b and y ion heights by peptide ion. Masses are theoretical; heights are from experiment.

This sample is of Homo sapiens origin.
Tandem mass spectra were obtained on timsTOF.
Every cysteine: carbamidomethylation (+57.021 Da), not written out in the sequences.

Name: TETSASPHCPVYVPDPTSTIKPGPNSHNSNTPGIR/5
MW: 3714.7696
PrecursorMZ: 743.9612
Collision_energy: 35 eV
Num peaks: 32
332.1452 73 b3
442.2773 29 y4
486.1980 57 b9²⁺
490.2144 38 b5
543.3250 94 y5
584.2586 93 b11²⁺
647.3184 46 y12²⁺
657.3679 40 y6
665.7903 75 b12²⁺
674.2991 26 b7
675.8291 82 y13²⁺
715.3245 43 b13²⁺
724.3555 43 y14²⁺
744.3999 56 y7
788.4030 63 y15²⁺
811.3581 39 b8
844.9450 53 y16²⁺
858.4428 100 y8
895.4688 44 y17²⁺
938.9849 32 y18²⁺
971.3887 29 b9
989.5087 80 y19²⁺
995.5017 47 y9
1038.0350 68 y20²⁺
1095.5486 28 y21²⁺
1135.0439 36 b21²⁺
1144.0750 57 y22²⁺
1167.5099 22 b11
1193.6091 68 y23²⁺
1196.5767 30 y11
1330.5732 26 b12
1447.7036 30 y14

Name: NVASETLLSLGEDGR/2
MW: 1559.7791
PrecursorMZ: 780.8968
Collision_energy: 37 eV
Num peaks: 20
214.1186 42 b2
285.1557 50 b3
347.1674 23 y3
372.1878 38 b4
476.2100 25 y4
501.2303 28 b5
533.2314 100 y5
602.2780 16 b6
646.3155 13 y6
715.3621 14 b7
733.3475 45 y7
828.4462 23 b8
846.4316 51 y8
915.4782 17 b9
959.5156 33 y9
1060.5634 36 y10
1085.5837 16 b11
1189.6060 14 y11
1276.6379 28 y12
1347.6750 14 y13

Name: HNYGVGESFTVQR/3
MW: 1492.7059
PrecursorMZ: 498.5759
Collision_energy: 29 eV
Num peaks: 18
252.1091 94 b2
303.1775 42 y2
402.2459 61 y3
433.7220 60 y7²⁺
462.2327 78 y8²⁺
472.1939 78 b4
503.2936 85 y4
540.2776 44 y10²⁺
571.2623 71 b5
628.2838 56 b6
650.3621 72 y5
660.3044 82 b12²⁺
737.3940 100 y6
757.3264 64 b7
844.3584 59 b8
923.4581 19 y8
991.4268 61 b9
1079.5480 56 y10